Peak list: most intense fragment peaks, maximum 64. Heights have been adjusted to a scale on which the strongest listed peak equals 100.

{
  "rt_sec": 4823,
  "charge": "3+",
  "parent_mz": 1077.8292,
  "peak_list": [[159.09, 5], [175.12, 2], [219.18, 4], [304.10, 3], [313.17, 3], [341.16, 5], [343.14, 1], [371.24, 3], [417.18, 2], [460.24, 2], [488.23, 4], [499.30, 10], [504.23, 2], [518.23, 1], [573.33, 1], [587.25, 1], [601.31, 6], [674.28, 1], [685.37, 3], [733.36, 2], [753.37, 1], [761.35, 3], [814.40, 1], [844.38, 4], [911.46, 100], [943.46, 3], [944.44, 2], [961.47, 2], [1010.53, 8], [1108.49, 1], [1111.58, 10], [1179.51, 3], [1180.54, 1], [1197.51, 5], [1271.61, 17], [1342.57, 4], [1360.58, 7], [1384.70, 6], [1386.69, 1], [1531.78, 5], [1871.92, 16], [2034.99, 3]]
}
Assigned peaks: y8 = 911.46 | y11 = 1271.61 | y16 = 1871.92 | y10 = 1111.58 | y4 = 499.30 | y9 = 1010.53 | b13 = 1360.58 | y12 = 1384.70 | int. PGWFL = 601.31 | b12 = 1197.51 | int. PGW = 341.16 | Imm-W = 159.09 | y13 = 1531.78 | int. PGWF = 488.23 | b13-H2O = 1342.57 | int. PGWFLC(cam) = 761.35 | b3 = 304.10 | b12-H2O = 1179.51 | y17 = 2034.99 | y3 = 371.24 | y6 = 685.37 | int. YPGW = 504.23 | b4 = 417.18 | y1 = 175.12 | b5 = 518.23 | y7 = 814.40 | b7-H2O = 674.28 | b6-H2O = 587.25
Proposed sequence: DMGLTSSFESAAYPGWFLC(cam)TVPEADQPVR - near certain, 99%
Modifications: carbamidomethylation on C19
Chemical formula: C144H211N35O46S2
Monoisotopic mass: 3230.4689 Da
Mass error: -1.0 ppm
Matched intensity: 89%
Backbone bonds with an ion: 16 of 28
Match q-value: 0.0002
Protein's organism: Homo sapiens
Neutral mass: 3230.466 Da
Order not shown by the fragments: D1-G3, S6-A12, P14-W16, A24-D25, P27-V28

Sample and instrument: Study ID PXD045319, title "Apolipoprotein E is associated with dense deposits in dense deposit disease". Sample source (organism): Homo sapiens. The sample: material: laser-microdissected glomeruli (FFPE kidney biopsy); clinical group: C3 glomerulonephritis. Enzyme: trypsin.